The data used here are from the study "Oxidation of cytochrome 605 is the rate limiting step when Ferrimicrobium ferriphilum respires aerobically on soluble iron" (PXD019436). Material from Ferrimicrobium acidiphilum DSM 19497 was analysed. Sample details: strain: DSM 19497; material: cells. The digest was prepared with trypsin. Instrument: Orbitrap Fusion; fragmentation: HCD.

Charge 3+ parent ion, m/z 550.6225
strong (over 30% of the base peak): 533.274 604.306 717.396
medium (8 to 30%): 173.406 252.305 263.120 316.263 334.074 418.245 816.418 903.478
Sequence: SSLSLMQSVIADATAR (confidence 90%)
Formula: C68H120N20O25S | Theoretical neutral mass: 1648.8454 Da | Precursor error: +0.2 ppm | Intensity explained: 67% | Taxon: Ferrimicrobium acidiphilum | Measured neutral mass: 1648.846 Da | Order taken from the database: S1-V9, A13-R16
Peak assignments: y4+ at 418.245, y5+ at 533.274, y6+ at 604.306, y7+ at 717.396